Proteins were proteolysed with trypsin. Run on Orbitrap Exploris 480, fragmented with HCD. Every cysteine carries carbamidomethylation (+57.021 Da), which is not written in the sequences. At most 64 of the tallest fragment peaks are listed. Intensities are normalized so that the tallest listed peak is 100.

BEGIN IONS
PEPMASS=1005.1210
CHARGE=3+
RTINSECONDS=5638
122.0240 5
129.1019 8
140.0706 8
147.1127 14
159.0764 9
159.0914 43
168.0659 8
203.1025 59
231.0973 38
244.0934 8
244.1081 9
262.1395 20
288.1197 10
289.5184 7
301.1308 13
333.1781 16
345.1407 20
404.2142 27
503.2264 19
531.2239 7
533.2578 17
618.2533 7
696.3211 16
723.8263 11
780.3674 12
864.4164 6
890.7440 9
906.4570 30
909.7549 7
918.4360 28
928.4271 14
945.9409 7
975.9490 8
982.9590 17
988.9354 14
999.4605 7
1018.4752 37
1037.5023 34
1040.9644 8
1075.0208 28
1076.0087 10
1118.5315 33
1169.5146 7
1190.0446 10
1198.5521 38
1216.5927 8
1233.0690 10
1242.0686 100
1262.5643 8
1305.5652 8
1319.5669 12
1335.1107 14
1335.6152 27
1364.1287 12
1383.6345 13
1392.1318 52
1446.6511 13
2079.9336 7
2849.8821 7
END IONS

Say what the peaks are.
y1-H2O = 129.10, y1 = 147.11, imm(W) = 159.09, a2 = 203.10, b2 = 231.10, internal EGG = 244.09, internal GW = 244.11, y2 = 262.14, b3 = 288.12, internal GGW = 301.13, y3 = 333.18, b4 = 345.14, y4 = 404.21, a5 = 503.23, b5 = 531.22, y5 = 533.26, b6 = 618.25, y6 = 696.32, y13 2+ = 780.37, y8 = 906.46, y15 2+ = 918.44, y24 3+ = 928.43, y16 2+ = 982.96, b17 2+ = 988.94, y17 2+ = 1018.48, y9 = 1037.50, y18 2+ = 1075.02, y19 2+ = 1118.53, y20-NH3 2+ = 1190.04, y20 2+ = 1198.55, y21-H2O 2+ = 1233.07, y21 2+ = 1242.07, b22 2+ = 1305.57, y22 2+ = 1335.11, y22 2+ iso1 = 1335.62, y24-NH3 2+ = 1383.63, y24 2+ = 1392.13

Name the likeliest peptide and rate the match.
TEGGWSCSLAEYIRHNDMPIYEAADK (0.99)